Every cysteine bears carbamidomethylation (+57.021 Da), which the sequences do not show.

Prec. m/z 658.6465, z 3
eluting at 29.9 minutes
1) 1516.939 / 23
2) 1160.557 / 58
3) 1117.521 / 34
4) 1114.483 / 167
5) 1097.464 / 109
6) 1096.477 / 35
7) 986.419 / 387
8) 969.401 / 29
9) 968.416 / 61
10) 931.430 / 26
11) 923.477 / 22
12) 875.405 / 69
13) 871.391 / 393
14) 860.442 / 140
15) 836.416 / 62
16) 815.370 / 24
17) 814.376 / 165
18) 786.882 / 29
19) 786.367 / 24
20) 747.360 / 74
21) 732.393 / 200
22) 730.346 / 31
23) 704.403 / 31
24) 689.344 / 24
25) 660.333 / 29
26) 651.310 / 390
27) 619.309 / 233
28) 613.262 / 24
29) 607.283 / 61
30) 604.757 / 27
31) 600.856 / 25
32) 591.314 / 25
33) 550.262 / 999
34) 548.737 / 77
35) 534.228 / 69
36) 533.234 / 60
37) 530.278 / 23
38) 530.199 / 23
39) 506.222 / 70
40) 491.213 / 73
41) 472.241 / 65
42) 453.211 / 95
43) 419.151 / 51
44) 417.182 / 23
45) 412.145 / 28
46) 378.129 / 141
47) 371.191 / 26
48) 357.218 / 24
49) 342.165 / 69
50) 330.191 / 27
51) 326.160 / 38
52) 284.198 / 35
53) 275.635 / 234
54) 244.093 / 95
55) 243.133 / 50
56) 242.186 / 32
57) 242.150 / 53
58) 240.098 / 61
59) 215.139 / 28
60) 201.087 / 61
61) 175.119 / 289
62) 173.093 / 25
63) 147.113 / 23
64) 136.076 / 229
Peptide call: IKDDFLQQN[+0.9840]GYTPYDR - 99%
Chemical formula: C88H128N22O30
Explained intensity: 81%
Cleavages seen: 13 of 15
Organism: Homo sapiens
Order not shown by the fragments: I1-K2, Y14-D15
Ions assigned:
1) 1516.939 / 23 n/a
2) 1160.557 / 58 b10
3) 1117.521 / 34 n/a
4) 1114.483 / 167 y9
5) 1097.464 / 109 y9-NH3
6) 1096.477 / 35 y9-H2O
7) 986.419 / 387 y8
8) 969.401 / 29 y8-NH3
9) 968.416 / 61 y8-H2O
10) 931.430 / 26 n/a
11) 923.477 / 22 n/a
12) 875.405 / 69 n/a
13) 871.391 / 393 y7
14) 860.442 / 140 b7
15) 836.416 / 62 n/a
16) 815.370 / 24 n/a
17) 814.376 / 165 y6
18) 786.882 / 29 n/a
19) 786.367 / 24 n/a
20) 747.360 / 74 n/a
21) 732.393 / 200 b6
22) 730.346 / 31 n/a
23) 704.403 / 31 a6
24) 689.344 / 24 n/a
25) 660.333 / 29 n/a
26) 651.310 / 390 y5
27) 619.309 / 233 b5
28) 613.262 / 24 y10-NH3++
29) 607.283 / 61 n/a
30) 604.757 / 27 n/a
31) 600.856 / 25 n/a
32) 591.314 / 25 a5
33) 550.262 / 999 y4
34) 548.737 / 77 y9-H2O++
35) 534.228 / 69 n/a
36) 533.234 / 60 y4-NH3
37) 530.278 / 23 n/a
38) 530.199 / 23 n/a
39) 506.222 / 70 int KDDF
40) 491.213 / 73 int DDFL
41) 472.241 / 65 b4
42) 453.211 / 95 y3
43) 419.151 / 51 n/a
44) 417.182 / 23 n/a
45) 412.145 / 28 n/a
46) 378.129 / 141 int DDF
47) 371.191 / 26 n/a
48) 357.218 / 24 b3
49) 342.165 / 69 n/a
50) 330.191 / 27 n/a
51) 326.160 / 38 y5++
52) 284.198 / 35 n/a
53) 275.635 / 234 y4++
54) 244.093 / 95 int QN[+0.9840]
55) 243.133 / 50 n/a
56) 242.186 / 32 b2
57) 242.150 / 53 int LQ
58) 240.098 / 61 n/a
59) 215.139 / 28 n/a
60) 201.087 / 61 n/a
61) 175.119 / 289 y1
62) 173.093 / 25 n/a
63) 147.113 / 23 n/a
64) 136.076 / 229 immonium Y

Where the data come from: The sample comes from Homo sapiens. Ion dissociation was performed by HCD.